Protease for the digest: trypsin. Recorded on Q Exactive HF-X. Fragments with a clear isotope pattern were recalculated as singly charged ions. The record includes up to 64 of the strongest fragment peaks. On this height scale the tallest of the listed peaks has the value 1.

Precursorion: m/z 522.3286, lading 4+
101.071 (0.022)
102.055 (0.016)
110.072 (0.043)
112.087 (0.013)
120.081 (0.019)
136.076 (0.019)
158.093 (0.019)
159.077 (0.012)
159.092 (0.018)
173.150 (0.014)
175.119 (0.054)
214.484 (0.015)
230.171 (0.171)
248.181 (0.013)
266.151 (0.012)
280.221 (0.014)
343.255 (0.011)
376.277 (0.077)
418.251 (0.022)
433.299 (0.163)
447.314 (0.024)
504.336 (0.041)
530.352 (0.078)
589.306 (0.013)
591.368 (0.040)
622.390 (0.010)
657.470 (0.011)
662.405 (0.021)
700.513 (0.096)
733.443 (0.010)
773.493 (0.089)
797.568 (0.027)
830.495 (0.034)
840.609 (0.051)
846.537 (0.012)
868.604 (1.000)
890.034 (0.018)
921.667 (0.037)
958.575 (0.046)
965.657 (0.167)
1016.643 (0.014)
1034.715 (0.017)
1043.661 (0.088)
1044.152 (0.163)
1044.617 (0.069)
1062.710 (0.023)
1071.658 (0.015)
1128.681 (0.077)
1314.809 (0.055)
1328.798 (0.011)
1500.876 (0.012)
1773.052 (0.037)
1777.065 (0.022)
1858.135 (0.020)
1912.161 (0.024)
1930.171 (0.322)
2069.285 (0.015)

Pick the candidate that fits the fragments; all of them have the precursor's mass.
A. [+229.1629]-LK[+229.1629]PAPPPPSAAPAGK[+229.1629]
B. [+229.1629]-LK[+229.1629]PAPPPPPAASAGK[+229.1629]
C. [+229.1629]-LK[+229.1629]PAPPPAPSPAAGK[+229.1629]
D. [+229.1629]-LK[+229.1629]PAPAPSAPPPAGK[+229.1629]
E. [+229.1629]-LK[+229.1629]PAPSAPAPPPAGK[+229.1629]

B, i.e. [+229.1629]-LK[+229.1629]PAPPPPPAASAGK[+229.1629].

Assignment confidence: confident, 99%
Fragment ions: 376.277 [y1 +K[+229.1629]] | 433.299 [y2 +G] | 504.336 [y3 +A] | 591.368 [y4 +S] | 662.405 [y5 +A] | 733.443 [y6 +A] | 830.495 [y7 +P] | 343.255 [b1 +[+229.1629]-L] | 700.513 [b2 +K[+229.1629]] | 797.568 [b3 +P] | 868.604 [b4 +A] | 965.657 [b5 +P] | 1062.710 [b6 +P] | 840.609 [a4] | 1034.715 [a6] | 1043.661 [prec^2] | 159.077 [int(AS)] | 266.151 [int(PAP)] | 230.171 [whole tag]